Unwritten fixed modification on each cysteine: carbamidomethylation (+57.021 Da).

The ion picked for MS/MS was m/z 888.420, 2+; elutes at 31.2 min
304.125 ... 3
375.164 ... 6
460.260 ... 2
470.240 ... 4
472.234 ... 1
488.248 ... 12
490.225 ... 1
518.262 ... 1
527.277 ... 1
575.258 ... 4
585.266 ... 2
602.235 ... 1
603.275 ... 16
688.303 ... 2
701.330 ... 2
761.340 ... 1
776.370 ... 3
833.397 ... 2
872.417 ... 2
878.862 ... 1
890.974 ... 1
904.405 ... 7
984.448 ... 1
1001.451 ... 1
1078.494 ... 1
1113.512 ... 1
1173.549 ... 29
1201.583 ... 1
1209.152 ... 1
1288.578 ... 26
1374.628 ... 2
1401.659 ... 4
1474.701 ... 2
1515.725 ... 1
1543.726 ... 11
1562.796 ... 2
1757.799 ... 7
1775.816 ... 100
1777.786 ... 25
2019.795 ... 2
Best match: TMAAIDPTAESLGDMPR
Posterior probability: 0.90
Mods: none
Formula: C73H122N20O27S2
Explained intensity: 78%
Protein's organism: Periconia digitata
Measured neutral mass: 1774.825 Da
Peptide ends: one end was not made by the enzyme
Assigned peaks:
- b3, 304.125
- b4, 375.164
- b5-H2O, 470.240
- b5, 488.248
- y5, 575.258
- b6-H2O, 585.266
- b6, 603.275
- y13++, 701.330
- b9, 872.417
- y8, 904.405
- b10, 1001.451
- y11, 1173.549
- b12, 1201.583
- y12, 1288.578
- y13, 1401.659
- y15, 1543.726
- prec, 1775.816

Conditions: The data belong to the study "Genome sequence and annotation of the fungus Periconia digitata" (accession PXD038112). Species of origin: Periconia digitata. Conditions of this sample: strain: Y3 (CNCM I-4278); material: mycelium. The proteins underwent trypsin digestion. Instrument | timsTOF Pro.